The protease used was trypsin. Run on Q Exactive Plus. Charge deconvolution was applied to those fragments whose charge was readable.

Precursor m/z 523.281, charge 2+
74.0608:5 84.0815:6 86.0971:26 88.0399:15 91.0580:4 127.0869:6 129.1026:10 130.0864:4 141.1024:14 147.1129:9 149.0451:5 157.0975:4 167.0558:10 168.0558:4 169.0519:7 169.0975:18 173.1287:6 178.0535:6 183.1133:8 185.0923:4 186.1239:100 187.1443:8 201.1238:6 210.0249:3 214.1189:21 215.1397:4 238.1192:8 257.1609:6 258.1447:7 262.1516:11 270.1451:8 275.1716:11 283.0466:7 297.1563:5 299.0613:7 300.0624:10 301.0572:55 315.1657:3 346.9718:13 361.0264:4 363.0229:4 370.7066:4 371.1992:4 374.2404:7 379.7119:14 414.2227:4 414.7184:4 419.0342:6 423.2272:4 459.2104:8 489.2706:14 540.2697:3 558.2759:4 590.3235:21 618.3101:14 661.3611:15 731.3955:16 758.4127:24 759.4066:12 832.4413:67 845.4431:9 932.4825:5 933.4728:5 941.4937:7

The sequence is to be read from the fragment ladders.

The 2+ precursor at m/z 523.281 corresponds to a neutral mass of 1044.547 Da.

Start at 19.018 (water plus a proton) and follow the y series from the C-terminus:
y1 147.1129: +128.0951 = K
y2 275.1716: +128.0587 = Q
y3 374.2404: +99.0688 = V
y4 489.2706: +115.0302 = D
y5 618.3101: +129.0395 = E
y6 731.3955: +113.0854 = L/I
y7 832.4413: +101.0458 = T
Remaining mass between the last y ion and MH+: 213.11 = perhaps G + R, or N + V (order unknown)

b series from the N-terminal end, starting value H+ (1.007):
b2 214.1189: +213.1116 = perhaps G + R, or N + V (order unknown)
b3 315.1657: +101.0468 = T

These singly charged ions give only part of the sequence: [213.1116]TLEDVQK. L is written for L/I.

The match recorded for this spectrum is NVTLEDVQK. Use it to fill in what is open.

213.1116: NV, 213.111 by calculation
The whole peptide comes to 1044.545 Da, against 1044.547 measured.

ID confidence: high
Ions assigned:
mz,ion
147.1129,y1+
275.1716,y2+
374.2404,y3+
489.2706,y4+
618.3101,y5+
731.3955,y6+
832.4413,y7+
214.1189,b2+
315.1657,b3+
129.1026,y1-H2O+
130.0864,y1-NH3+
257.1609,y2-H2O+
258.1447,y2-NH3+
297.1563,b3-H2O+
540.2697,b5-NH3+
186.1239,a2+
173.1287,int VT-CO
183.1133,int VT-H2O
187.1443,int TL-CO
201.1238,int VT
215.1397,int TL
459.2104,int TLED
74.0608,imm. T
84.0815,imm. K-NH3
86.0971,imm. L/I
88.0399,imm. D